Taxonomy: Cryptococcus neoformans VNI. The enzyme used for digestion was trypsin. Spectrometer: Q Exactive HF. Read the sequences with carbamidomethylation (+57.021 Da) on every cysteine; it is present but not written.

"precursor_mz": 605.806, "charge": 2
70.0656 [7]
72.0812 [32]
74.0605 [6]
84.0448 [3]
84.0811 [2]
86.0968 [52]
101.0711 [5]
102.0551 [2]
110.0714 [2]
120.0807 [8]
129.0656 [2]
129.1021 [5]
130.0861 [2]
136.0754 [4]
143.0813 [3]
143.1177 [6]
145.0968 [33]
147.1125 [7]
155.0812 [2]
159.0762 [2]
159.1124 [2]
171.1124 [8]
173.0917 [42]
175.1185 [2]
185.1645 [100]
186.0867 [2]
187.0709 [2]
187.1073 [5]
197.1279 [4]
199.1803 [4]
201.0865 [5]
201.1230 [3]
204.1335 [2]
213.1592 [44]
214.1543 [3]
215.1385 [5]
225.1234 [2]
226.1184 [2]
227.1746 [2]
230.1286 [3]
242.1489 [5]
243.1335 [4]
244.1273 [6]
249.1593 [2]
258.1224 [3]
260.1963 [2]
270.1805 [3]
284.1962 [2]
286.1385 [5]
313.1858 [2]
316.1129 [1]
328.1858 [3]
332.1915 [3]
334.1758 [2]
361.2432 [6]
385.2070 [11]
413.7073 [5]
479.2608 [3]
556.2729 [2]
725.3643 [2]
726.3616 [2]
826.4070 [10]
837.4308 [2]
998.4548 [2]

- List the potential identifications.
  1. VIGDPSYFGAGK	0.99

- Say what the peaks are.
  imm. P = 70.0656, imm. V = 72.0812, imm. K-NH3 = 84.0811, imm. L/I = 86.0968, GA-CO internal = 101.0711, imm. F = 120.0807, GA internal = 129.0656, y1-H2O = 129.1021, y1-NH3 = 130.0861, imm. Y = 136.0754, IG-CO internal = 143.1177, y1 = 147.1125, IG internal = 171.1124, a2 = 185.1645, GAG internal = 186.0867, y2-NH3 = 187.1073, y2 = 204.1335, b2 = 213.1592, b3 = 270.1805, IGD internal = 286.1385, y4 = 332.1915, b4 = 385.2070, y8²⁺ = 413.7073, y5 = 479.2608, y11²⁺ = 556.2729, y8 = 826.4070, y10 = 998.4548

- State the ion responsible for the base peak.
  The signal at m/z 185.1645 is annotated a2: the first 2 residues (VI), charge 1+, minus CO.

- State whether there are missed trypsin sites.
  The peptide contains none.

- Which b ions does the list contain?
  b2, b3 and b4.